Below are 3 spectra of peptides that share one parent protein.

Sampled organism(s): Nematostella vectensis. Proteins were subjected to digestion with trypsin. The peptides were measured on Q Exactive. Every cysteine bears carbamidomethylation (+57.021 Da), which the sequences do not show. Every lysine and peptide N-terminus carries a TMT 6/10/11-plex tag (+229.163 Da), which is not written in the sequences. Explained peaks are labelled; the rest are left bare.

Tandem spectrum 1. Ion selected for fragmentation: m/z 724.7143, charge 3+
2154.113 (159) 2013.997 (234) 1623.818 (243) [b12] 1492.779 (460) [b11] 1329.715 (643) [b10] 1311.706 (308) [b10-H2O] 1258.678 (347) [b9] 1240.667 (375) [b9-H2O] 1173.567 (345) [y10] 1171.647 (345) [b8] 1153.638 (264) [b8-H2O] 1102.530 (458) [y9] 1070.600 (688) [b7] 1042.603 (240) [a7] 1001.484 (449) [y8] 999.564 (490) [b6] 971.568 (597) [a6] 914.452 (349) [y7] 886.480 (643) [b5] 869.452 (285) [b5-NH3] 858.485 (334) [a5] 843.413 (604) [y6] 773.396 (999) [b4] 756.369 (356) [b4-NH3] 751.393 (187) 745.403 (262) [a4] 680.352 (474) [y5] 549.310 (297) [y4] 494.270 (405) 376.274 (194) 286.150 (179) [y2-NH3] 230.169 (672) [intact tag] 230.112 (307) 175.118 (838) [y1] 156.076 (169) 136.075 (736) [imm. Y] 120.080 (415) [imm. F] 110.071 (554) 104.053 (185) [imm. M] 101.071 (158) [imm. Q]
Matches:
- EREELLATSAYMFVQR (almost certain, 99%)

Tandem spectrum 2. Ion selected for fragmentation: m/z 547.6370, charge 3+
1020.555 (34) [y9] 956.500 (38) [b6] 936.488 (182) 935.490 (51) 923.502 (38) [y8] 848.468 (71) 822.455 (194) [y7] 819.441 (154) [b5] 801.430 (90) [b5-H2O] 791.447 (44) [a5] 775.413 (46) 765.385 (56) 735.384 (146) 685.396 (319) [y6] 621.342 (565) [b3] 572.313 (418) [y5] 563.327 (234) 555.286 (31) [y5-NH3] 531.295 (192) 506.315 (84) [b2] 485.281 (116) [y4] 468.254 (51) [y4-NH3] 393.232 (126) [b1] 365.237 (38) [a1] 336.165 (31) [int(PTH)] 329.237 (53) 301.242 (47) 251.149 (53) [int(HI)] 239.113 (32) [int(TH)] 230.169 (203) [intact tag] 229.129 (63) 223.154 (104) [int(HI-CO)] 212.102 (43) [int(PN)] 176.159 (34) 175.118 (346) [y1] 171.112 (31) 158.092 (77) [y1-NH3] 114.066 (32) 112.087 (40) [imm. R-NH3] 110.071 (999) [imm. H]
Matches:
- YIDPTHISPNVR (almost certain, 99%)

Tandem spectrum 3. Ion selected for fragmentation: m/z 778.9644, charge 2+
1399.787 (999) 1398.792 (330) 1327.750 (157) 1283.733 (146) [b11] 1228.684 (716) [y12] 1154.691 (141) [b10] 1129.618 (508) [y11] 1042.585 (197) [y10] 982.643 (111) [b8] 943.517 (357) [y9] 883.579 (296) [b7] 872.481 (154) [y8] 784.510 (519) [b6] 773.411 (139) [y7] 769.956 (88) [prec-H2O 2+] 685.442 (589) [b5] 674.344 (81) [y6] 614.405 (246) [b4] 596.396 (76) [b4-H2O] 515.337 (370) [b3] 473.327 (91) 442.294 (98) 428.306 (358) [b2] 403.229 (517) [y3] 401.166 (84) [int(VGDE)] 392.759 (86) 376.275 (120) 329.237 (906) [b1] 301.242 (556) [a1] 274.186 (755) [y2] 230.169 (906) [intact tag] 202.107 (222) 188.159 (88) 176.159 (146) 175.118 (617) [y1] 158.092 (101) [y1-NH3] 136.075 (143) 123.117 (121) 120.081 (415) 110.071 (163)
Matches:
- VVSVAVVVGDEVR (almost certain, 99%)

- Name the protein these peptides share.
  Propionyl-CoA carboxylase alpha chain, mitochondrial (NEMVEDRAFT_v1g171935, A7SLP5).

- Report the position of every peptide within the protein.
  YIDPTHISPNVR (395-406), EREELLATSAYMFVQR (497-512), VVSVAVVVGDEVR (647-659).

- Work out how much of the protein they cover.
  41 out of 710 residues (6%).